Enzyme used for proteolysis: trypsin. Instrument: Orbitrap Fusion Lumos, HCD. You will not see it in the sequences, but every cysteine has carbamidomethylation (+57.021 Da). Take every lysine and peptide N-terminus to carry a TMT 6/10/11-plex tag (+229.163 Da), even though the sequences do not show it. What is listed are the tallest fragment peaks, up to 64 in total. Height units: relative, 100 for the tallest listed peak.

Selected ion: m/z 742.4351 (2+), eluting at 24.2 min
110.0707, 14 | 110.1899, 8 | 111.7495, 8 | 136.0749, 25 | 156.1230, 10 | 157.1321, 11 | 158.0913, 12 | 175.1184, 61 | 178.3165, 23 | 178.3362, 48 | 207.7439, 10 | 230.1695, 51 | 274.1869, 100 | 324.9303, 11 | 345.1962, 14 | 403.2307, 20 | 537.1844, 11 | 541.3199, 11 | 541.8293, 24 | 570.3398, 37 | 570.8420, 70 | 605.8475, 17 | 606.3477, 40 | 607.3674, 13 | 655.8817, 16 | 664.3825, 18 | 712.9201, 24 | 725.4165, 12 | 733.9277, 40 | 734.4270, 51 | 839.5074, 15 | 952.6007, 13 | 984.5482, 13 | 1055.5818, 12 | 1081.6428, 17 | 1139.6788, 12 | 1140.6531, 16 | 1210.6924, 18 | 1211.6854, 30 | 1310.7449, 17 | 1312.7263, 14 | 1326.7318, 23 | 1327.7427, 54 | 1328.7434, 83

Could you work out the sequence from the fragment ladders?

The precursor sits at m/z 742.4351 with charge 2+, so the neutral mass is 1482.856 Da.

y ladder as read from the C-terminus, with water plus a proton (19.018) as the base:
y1 175.1184: +156.1006 = R
y2 274.1869: +99.0685 = V
y3 403.2307: +129.0438 = E
y? 1139.6788: +736.4481 = a gap, not read here
Subtracting the last y ion from MH+: 344.18 = D with the terminal +229.16

The b ladder begins at 1.007 (a proton) and is read from the N-terminus:
b1 345.1962: +344.1889 = D with the terminal +229.16
b3 839.5074: +494.3112 = a gap that fits H + K(+229.16) (order open)
b4 952.6007: +113.0933 = L/I
b5 1081.6428: +129.0421 = E
b6 1210.6924: +129.0496 = E
The last b ion falls 255.16 short of MH+ minus water, which corresponds to a gap that fits R + V (order open)

These steps get as far as D{494.3112}LEEVR, leaving the gaps open. I and L are not distinguished.

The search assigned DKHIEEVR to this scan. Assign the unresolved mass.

494.3112: K(+229.16)H, 494.317 by calculation
Peptide mass: 1482.856 Da (calculated).

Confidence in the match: almost certain
Peak annotations:
y2	274.1869
y1	175.1184
tag ion	230.1695
precursor-NH3++ M+1	734.4270
precursor-NH3++	733.9277
y7++	570.3398
y3	403.2307
b6	1210.6924
b6++	605.8475
b5	1081.6428
b3	839.5074
b1	345.1962
immonium H	110.0707
b4	952.6007
y1-NH3	158.0913
y7	1139.6788
b5++	541.3199